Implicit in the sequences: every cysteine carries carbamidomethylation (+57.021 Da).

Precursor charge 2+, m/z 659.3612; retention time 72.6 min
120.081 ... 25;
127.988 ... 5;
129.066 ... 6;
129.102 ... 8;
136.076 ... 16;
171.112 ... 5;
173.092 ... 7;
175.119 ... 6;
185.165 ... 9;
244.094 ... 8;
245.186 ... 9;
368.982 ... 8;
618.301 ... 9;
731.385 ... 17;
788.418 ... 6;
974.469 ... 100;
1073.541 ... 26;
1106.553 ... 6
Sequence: RAEGGFLGADVIL [90%]
PTMs: none
Molecular formula: C59H96N16O18
Calculated mass: 1316.7089 Da
Precursor error: -0.8 ppm
Backbone bonds with an ion: 4 of 12
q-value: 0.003
Precursor neutral mass: 1316.708 Da
Termini: one end was not made by the enzyme
Interpreted peaks:
120.081 → immonium F
129.066 → int GA
171.112 → int LG
244.094 → int EGG
245.186 → y2
618.301 → b6
731.385 → b7
974.469 → b10
1073.541 → b11

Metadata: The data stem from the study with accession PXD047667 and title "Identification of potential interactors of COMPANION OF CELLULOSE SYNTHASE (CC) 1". The material is from Arabidopsis thaliana. Experimental condition: material: seedlings; time: 10 days growth; medium: liquid half-strength Murashige and Skoog with 1% sucrose; extract: microsomal fraction, anti-GFP immunoprecipitation. Proteolysis was carried out with trypsin. Mass spectrometer Q Exactive HF, fragmentation HCD.